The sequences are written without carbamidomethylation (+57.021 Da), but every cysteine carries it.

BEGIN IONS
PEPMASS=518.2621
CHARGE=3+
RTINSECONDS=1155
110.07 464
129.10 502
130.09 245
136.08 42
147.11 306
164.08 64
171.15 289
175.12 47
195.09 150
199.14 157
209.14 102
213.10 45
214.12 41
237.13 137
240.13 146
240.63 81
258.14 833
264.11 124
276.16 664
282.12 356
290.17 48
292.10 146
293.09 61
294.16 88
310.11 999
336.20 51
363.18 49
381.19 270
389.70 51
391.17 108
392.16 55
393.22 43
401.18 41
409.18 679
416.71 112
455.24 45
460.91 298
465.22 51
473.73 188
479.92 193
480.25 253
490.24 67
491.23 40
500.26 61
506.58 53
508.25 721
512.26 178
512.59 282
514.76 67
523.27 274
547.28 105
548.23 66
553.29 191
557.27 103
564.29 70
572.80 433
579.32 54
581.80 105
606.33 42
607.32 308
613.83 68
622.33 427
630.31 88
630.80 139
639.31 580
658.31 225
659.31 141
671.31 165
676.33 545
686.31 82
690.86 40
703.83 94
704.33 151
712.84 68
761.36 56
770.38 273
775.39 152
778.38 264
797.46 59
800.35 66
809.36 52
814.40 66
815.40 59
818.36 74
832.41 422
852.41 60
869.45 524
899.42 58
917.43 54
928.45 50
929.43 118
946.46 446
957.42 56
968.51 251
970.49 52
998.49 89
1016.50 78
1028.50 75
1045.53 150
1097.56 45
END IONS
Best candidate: N(+0.98)GHVVVNGVERDEK
Posterior probability: 80%
Alternatives: -
Observed mass: 1551.764 Da
Peak annotations:
- b3, 310.11
- y2-H2O, 258.14
- b5, 508.25
- b4, 409.18
- y2, 276.16
- b12^2+, 639.31
- y5, 676.33
- y1-H2O, 129.10
- H immonium, 110.07
- y8, 946.46
- y10^2+, 572.80
- y11^2+, 622.33
- y7, 832.41
- a3, 282.12
- b6, 607.32
- y1, 147.11
- y12^3+, 460.91
- internal-VV-CO, 171.15
- p-NH3^3+, 512.59
- y9^2+, 523.27
- a4, 381.19
- b8, 778.38
- a5, 480.25
- y1-NH3, 130.09
- y5-H2O, 658.31
- y13^3+, 479.92
- y8^2+, 473.73
- p-H2O^3+, 512.26
- internal-VV, 199.14
- y6, 775.39
- b7-NH3, 704.33
- y9, 1045.53
- internal-GH, 195.09
- b3-H2O, 292.10
- b12-NH3^2+, 630.80
- internal-HV, 237.13
- y8-NH3, 929.43
- y7^2+, 416.71
- b4-H2O, 391.17
- b11^2+, 581.80
- y4, 547.28
- internal-HV-CO, 209.14
- b13^2+, 703.83
- internal-GHV, 294.16
- b12-H2O^2+, 630.31
- y9-NH3, 1028.50
- y10-NH3^2+, 564.29
- y11-NH3^2+, 613.83
- b5-H2O, 490.24
- y9-NH3^2+, 514.76
- y7-H2O, 814.40
- b3-NH3, 293.09
- y7-NH3, 815.40
- b8-NH3, 761.36
- b4-NH3, 392.16
- a6, 579.32
- internal-HVV, 336.20
- y8-NH3^2+, 465.22
- b8^2+, 389.70
- y8-H2O, 928.45
- internal-GHVV, 393.22
- internal-VN, 214.12
- internal-ERD, 401.18
- y12^2+, 690.86
- b5-NH3, 491.23

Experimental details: Taxon: Lathyrus oleraceus. Enzyme used for proteolysis: trypsin. Acquisition was done on Orbitrap Eclipse.